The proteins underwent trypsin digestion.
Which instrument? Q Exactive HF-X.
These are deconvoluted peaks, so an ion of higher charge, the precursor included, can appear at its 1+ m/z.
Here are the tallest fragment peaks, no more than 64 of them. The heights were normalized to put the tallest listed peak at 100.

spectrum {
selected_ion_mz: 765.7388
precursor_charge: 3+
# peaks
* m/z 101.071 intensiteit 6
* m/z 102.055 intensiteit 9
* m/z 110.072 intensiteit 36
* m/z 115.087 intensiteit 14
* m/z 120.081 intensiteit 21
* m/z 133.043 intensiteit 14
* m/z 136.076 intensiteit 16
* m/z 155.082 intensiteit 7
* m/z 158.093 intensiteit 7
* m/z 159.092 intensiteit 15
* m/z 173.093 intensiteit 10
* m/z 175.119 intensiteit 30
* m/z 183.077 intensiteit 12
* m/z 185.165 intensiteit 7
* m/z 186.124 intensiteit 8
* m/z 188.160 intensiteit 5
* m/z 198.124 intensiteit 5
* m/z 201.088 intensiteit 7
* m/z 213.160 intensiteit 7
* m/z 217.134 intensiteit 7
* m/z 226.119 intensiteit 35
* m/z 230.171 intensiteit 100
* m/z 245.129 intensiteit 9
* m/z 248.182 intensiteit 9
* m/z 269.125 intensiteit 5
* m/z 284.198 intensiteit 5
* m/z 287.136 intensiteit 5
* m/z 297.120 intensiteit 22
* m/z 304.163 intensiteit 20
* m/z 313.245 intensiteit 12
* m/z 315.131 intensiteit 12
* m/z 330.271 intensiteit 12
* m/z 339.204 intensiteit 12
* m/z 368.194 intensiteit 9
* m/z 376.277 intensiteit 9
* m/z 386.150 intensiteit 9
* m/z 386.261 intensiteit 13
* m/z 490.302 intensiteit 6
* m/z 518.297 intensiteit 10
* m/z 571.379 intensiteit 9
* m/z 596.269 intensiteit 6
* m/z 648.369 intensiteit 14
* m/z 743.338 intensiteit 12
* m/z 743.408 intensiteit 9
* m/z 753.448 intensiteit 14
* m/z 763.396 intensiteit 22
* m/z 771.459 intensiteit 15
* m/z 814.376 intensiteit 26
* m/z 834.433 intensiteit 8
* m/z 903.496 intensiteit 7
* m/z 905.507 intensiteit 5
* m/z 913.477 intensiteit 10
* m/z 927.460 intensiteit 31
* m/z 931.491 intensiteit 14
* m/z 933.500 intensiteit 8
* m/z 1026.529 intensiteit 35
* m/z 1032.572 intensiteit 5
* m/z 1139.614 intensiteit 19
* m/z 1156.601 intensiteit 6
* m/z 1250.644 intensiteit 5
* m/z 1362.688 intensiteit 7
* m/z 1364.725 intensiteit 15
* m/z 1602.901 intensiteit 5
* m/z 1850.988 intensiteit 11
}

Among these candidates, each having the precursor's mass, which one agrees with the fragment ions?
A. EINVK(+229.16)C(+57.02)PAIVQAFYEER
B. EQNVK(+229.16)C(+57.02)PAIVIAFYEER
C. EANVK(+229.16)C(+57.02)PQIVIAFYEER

Final answer: C, EANVK(+229.16)C(+57.02)PQIVIAFYEER. b and y ions that find a matching peak: 5 for A, 9 for B and 14 for C.

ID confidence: 0.99
Interpreted peaks: 175.119 -> y1, 304.163 -> y2, 596.269 -> y4, 743.338 -> y5, 814.376 -> y6, 927.460 -> y7, 1026.529 -> y8, 1139.614 -> y9, 1364.725 -> y11, 201.088 -> b2, 315.131 -> b3, 771.459 -> b5, 931.491 -> b6, 1156.601 -> b8, 158.093 -> y1-NH3, 1250.644 -> y10-NH3, 183.077 -> b2-H2O, 297.120 -> b3-H2O, 753.448 -> b5-H2O, 913.477 -> b6-H2O, 102.055 -> a1, 173.093 -> a2, 287.136 -> a3, 903.496 -> a6, 185.165 -> IV-CO internal, 198.124 -> PQ-CO internal, 213.160 -> IV internal, 226.119 -> PQ internal, 284.198 -> VIA internal, 339.204 -> PQI internal, 386.150 -> C(+57.02)PQ internal, 490.302 -> K(+229.16)C(+57.02)-CO internal, 518.297 -> K(+229.16)C(+57.02) internal, 571.379 -> NVK(+229.16) internal, 743.408 -> K(+229.16)C(+57.02)PQ internal, 101.071 -> immonium Q, 120.081 -> immonium F, 133.043 -> immonium C(cam), 136.076 -> immonium Y, 230.171 -> whole tag